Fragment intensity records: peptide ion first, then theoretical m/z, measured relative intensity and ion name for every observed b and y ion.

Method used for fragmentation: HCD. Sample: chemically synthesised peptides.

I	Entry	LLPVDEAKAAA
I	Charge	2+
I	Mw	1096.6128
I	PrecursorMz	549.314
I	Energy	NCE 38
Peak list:
* 161.092 ... 24 <y2>
* 227.175 ... 35 <b2>
* 232.129 ... 7 <y3>
* 324.228 ... 3 <b3>
* 360.224 ... 44 <y4>
* 387.703 ... 1 <y8++>
* 431.261 ... 30 <y5>
* 436.230 ... 100 <y9++>
* 492.772 ... 2 <y10++>
* 560.304 ... 15 <y6>
* 675.331 ... 70 <y7>
* 774.399 ... 29 <y8>
* 871.452 ... 17 <y9>
//

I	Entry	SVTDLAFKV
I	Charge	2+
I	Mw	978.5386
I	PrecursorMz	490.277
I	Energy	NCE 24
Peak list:
* 118.086 ... 4 <y1>
* 187.108 ... 37 <b2>
* 246.181 ... 8 <y2>
* 288.155 ... 4 <b3>
* 393.250 ... 6 <y3>
* 397.226 ... 6 <y7++>
* 403.182 ... 2 <b4>
* 446.761 ... 1 <y8++>
* 464.287 ... 8 <y4>
* 516.266 ... 2 <b5>
* 577.371 ... 9 <y5>
* 587.304 ... 3 <b6>
* 692.398 ... 12 <y6>
* 734.372 ... 3 <b7>
* 793.445 ... 100 <y7>
//

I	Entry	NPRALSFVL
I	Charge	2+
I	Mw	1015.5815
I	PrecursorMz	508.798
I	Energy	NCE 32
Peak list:
* 132.102 ... 19 <y1>
* 231.170 ... 11 <y2>
* 320.182 ... 2 <b6++>
* 368.204 ... 2 <b3>
* 393.716 ... 2 <b7++>
* 439.241 ... 1 <b4>
* 552.325 ... 7 <b5>
* 639.357 ... 24 <b6>
* 786.426 ... 100 <b7>
* 885.494 ... 24 <b8>
//

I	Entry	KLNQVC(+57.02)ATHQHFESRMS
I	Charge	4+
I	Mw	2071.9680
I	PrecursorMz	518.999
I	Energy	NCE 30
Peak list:
* 106.050 ... 17 <y1>
* 242.186 ... 4 <b2>
* 242.648 ... 4 <b4++>
* 292.182 ... 4 <b5++>
* 356.229 ... 5 <b3>
* 372.197 ... 4 <b6++>
* 378.671 ... 14 <y6++>
* 386.842 ... 5 <y9+++>
* 393.191 ... 1 <y3>
* 420.524 ... 6 <y10+++>
* 439.888 ... 5 <b11+++>
* 444.203 ... 5 <y11+++>
* 447.200 ... 3 <y7++>
* 458.239 ... 3 <b8++>
* 480.223 ... 26 <y4>
* 484.288 ... 38 <b4>
* 488.910 ... 2 <b12+++>
* 497.547 ... 18 <y12+++>
* 511.230 ... 6 <y8++>
* 526.769 ... 2 <b9++>
* 530.570 ... 7 <y13+++>
* 531.925 ... 5 <b13+++>
* 573.256 ... 4 <y14+++>
* 579.759 ... 32 <y9++>
* 583.356 ... 26 <b5>
* 590.798 ... 6 <b10++>
* 609.266 ... 26 <y5>
* 611.270 ... 19 <y15+++>
* 630.283 ... 37 <y10++>
* 648.965 ... 10 <y16+++>
* 659.328 ... 24 <b11++>
* 665.802 ... 63 <y11++>
* 743.387 ... 4 <b6>
* 745.817 ... 100 <y12++>
* 756.334 ... 12 <y6>
* 795.351 ... 14 <y13++>
* 814.424 ... 3 <b7>
* 859.380 ... 3 <y14++>
* 893.393 ... 9 <y7>
* 1021.452 ... 5 <y8>
//

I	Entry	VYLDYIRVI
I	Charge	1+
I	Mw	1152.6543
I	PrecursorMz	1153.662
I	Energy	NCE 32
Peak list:
* 263.139 ... 17 <b2>
* 387.271 ... 7 <y3>
* 491.250 ... 27 <b4>
* 500.355 ... 5 <y4>
* 654.313 ... 16 <b5>
* 663.419 ... 100 <y5>
* 767.397 ... 7 <b6>
* 778.446 ... 5 <y6>
* 923.499 ... 32 <b7>
* 1022.567 ... 8 <b8>
//

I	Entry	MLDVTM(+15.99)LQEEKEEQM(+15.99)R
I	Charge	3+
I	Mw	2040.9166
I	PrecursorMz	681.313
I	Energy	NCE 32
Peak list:
* 175.119 ... 11 <y1>
* 245.132 ... 44 <b2>
* 322.154 ... 2 <y2>
* 360.159 ... 59 <b3>
* 450.213 ... 10 <y3>
* 547.743 ... 4 <y8++>
* 579.255 ... 12 <y4>
* 611.772 ... 9 <y9++>
* 668.314 ... 16 <y10++>
* 708.298 ... 20 <y5>
* 741.832 ... 22 <y11++>
* 792.356 ... 70 <y12++>
* 836.393 ... 25 <y6>
* 841.890 ... 25 <y13++>
* 899.403 ... 100 <y14++>
* 948.453 ... 4 <b8>
* 955.945 ... 24 <y15++>
* 965.436 ... 14 <y7>
* 1094.478 ... 18 <y8>
* 1222.537 ... 14 <y9>
* 1335.621 ... 4 <y10>
//

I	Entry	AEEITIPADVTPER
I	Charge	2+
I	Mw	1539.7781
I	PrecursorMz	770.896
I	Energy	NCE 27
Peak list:
* 201.087 ... 8 <b2>
* 330.130 ... 17 <b3>
* 401.214 ... 3 <y3>
* 442.727 ... 2 <y8++>
* 443.214 ... 7 <b4>
* 502.262 ... 3 <y4>
* 544.261 ... 10 <b5>
* 601.330 ... 3 <y5>
* 657.345 ... 5 <b6>
* 716.357 ... 1 <y6>
* 787.394 ... 1 <y7>
* 884.447 ... 100 <y8>
* 997.531 ... 9 <y9>
* 1098.579 ... 17 <y10>
* 1211.663 ... 3 <y11>
//

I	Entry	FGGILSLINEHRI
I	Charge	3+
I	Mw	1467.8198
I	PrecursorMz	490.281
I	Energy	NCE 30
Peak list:
* 132.102 ... 5 <y1>
* 205.097 ... 42 <b2>
* 213.135 ... 4 <y3++>
* 262.119 ... 38 <b3>
* 288.203 ... 14 <y2>
* 334.677 ... 6 <y5++>
* 375.203 ... 11 <b4>
* 391.219 ... 19 <y6++>
* 425.262 ... 28 <y3>
* 447.761 ... 16 <y7++>
* 491.277 ... 51 <y8++>
* 547.819 ... 75 <y9++>
* 554.305 ... 22 <y4>
* 575.319 ... 4 <b6>
* 604.362 ... 11 <y10++>
* 632.872 ... 31 <y11++>
* 661.383 ... 66 <y12++>
* 668.347 ... 100 <y5>
* 688.403 ... 6 <b7>
* 781.432 ... 59 <y6>
* 894.516 ... 27 <y7>
* 981.548 ... 54 <y8>
* 1094.632 ... 14 <y9>
//

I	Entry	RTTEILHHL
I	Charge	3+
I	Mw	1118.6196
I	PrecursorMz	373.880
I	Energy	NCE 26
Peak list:
* 132.102 ... 5 <y1>
* 203.614 ... 3 <y3++>
* 258.156 ... 4 <b2>
* 260.156 ... 10 <y4++>
* 269.161 ... 51 <y2>
* 316.698 ... 5 <y5++>
* 359.204 ... 24 <b3>
* 406.220 ... 34 <y3>
* 426.240 ... 1 <b7++>
* 488.246 ... 100 <b4>
* 494.770 ... 4 <b8++>
* 519.304 ... 31 <y4>
* 601.330 ... 27 <b5>
* 632.388 ... 9 <y5>
* 714.414 ... 4 <b6>
* 761.430 ... 1 <y6>
* 851.473 ... 9 <b7>
//

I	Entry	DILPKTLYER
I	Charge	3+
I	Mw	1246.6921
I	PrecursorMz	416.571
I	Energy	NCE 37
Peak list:
* 175.119 ... 40 <y1>
* 229.118 ... 20 <b2>
* 304.162 ... 8 <y2>
* 405.229 ... 9 <y6++>
* 453.756 ... 20 <y7++>
* 467.225 ... 24 <y3>
* 580.309 ... 31 <y4>
* 681.357 ... 100 <y5>
* 809.452 ... 44 <y6>
* 906.504 ... 12 <y7>
//

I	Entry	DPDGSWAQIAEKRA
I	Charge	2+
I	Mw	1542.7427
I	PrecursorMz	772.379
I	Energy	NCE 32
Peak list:
* 213.087 ... 24 <b2>
* 246.156 ... 14 <y2>
* 328.114 ... 26 <b3>
* 374.251 ... 36 <y3>
* 385.135 ... 13 <b4>
* 472.167 ... 29 <b5>
* 503.294 ... 29 <y4>
* 574.331 ... 54 <y5>
* 580.315 ... 11 <y10++>
* 608.825 ... 51 <y11++>
* 658.247 ... 11 <b6>
* 666.339 ... 11 <y12++>
* 687.415 ... 42 <y6>
* 714.865 ... 100 <y13++>
* 729.284 ... 17 <b7>
* 815.473 ... 79 <y7>
* 886.510 ... 96 <y8>
* 1072.590 ... 71 <y9>
* 1159.622 ... 18 <y10>
* 1216.643 ... 24 <y11>
* 1331.670 ... 15 <y12>
//

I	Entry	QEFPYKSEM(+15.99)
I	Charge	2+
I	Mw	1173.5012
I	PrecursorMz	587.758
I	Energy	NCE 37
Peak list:
* 166.053 ... 100 <y1>
* 258.108 ... 62 <b2>
* 295.096 ... 6 <y2>
* 382.128 ... 19 <y3>
* 385.673 ... 61 <y6++>
* 405.177 ... 20 <b3>
* 510.223 ... 64 <y4>
* 673.286 ... 57 <y5>
* 770.339 ... 89 <y6>
* 917.407 ... 23 <y7>
//

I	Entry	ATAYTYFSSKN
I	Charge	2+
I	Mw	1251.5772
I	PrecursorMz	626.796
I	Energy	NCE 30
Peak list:
* 133.061 ... 20 <y1>
* 173.092 ... 56 <b2>
* 244.129 ... 17 <b3>
* 261.156 ... 19 <y2>
* 348.188 ... 20 <y3>
* 407.193 ... 13 <b4>
* 435.220 ... 46 <y4>
* 505.235 ... 8 <y8++>
* 508.240 ... 11 <b5>
* 582.288 ... 71 <y5>
* 745.352 ... 65 <y6>
* 846.399 ... 100 <y7>
* 1009.463 ... 61 <y8>
* 1080.500 ... 63 <y9>
//

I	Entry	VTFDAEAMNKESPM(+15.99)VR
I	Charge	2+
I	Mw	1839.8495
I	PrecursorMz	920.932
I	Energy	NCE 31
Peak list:
* 175.119 ... 44 <y1>
* 201.123 ... 41 <b2>
* 463.219 ... 21 <b4>
* 518.276 ... 36 <y4>
* 554.261 ... 5 <b10++>
* 589.786 ... 28 <y10++>
* 605.308 ... 87 <y5>
* 654.308 ... 21 <y11++>
* 663.298 ... 26 <b6>
* 689.826 ... 51 <y12++>
* 734.336 ... 100 <b7>
* 747.340 ... 31 <y13++>
* 820.874 ... 54 <y14++>
* 862.445 ... 49 <y7>
* 865.376 ... 8 <b8>
* 871.398 ... 49 <y15++>
* 976.488 ... 79 <y8>
* 1107.529 ... 79 <y9>
* 1178.566 ... 64 <y10>
* 1236.557 ... 23 <b11>
* 1307.608 ... 31 <y11>
* 1378.645 ... 18 <y12>
* 1493.672 ... 8 <y13>
//